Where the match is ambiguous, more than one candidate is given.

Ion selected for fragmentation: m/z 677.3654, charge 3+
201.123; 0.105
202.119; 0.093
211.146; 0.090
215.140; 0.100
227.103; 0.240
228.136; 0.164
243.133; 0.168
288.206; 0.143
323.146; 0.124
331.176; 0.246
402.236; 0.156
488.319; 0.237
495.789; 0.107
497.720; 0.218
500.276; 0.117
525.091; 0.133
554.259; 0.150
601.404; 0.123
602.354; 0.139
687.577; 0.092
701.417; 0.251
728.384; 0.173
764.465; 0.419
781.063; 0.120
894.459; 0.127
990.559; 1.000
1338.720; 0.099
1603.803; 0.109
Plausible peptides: {"EKLELDPSQPEYLITVR": "90%"}
Modified residues: none
Calculated monoisotopic mass: 2029.0732 Da
Share of listed intensity explained: 56%
Bonds covered: 6 of 16
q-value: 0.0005
Marked peaks:
y4 488.32
y5 601.40
y6 764.47
y8 990.56
y8^2 495.79
b4 500.28
b6 728.38
b8-18 894.46
internal-TV 201.12
internal-IT 215.14
internal-PE 227.10
internal-LE 243.13

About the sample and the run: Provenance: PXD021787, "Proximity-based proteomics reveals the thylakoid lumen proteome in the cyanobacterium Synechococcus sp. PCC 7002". The study covers Synechococcus sp. and Picosynechococcus sp. PCC 7002. Sample conditions: strain: PCC 7002; material: cells; medium: A+ medium, 37 °C, continuous light; treatment: biotin-phenol 2.5 mM 30 min then H2O2 10 mM 1 min (APEX2 labelling); extract: streptavidin enrichment of biotinylated proteins, on-bead trypsin digest. Protease for the digest: trypsin. Spectrometer: Q Exactive HF-X. Processing: isotope clusters collapsed and converted to charge 1; other peaks left as measured.